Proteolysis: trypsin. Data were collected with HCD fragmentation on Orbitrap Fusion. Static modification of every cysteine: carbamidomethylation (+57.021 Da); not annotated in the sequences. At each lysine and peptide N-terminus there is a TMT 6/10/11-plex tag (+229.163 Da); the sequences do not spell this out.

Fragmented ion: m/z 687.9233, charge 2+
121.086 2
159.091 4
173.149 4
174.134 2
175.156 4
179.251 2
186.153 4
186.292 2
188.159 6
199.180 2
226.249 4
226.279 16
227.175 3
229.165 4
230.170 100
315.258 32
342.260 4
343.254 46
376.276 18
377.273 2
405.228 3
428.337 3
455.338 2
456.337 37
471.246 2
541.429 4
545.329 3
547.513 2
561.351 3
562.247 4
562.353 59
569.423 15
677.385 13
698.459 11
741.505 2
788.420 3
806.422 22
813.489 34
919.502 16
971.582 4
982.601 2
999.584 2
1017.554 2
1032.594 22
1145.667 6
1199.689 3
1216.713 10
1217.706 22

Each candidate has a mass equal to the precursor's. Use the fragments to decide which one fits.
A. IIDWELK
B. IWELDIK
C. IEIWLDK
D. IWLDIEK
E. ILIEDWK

Which one? E, ILIEDWK. Matching b and y ions: 6 for A, 4 for B, 4 for C, 4 for D and 12 for E.

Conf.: high
Peak assignments:
159.091	imm(W)
199.180	internal-LI-CO
227.175	internal-LI
230.170	whole tag
315.258	a1
343.254	b1
376.276	y1
428.337	a2
456.337	b2
471.246	internal-LIED
541.429	a3
545.329	y2-NH3
562.353	y2
569.423	b3
677.385	y3
698.459	b4
788.420	y4-H2O
806.422	y4
813.489	b5
919.502	y5
999.584	b6
1032.594	y6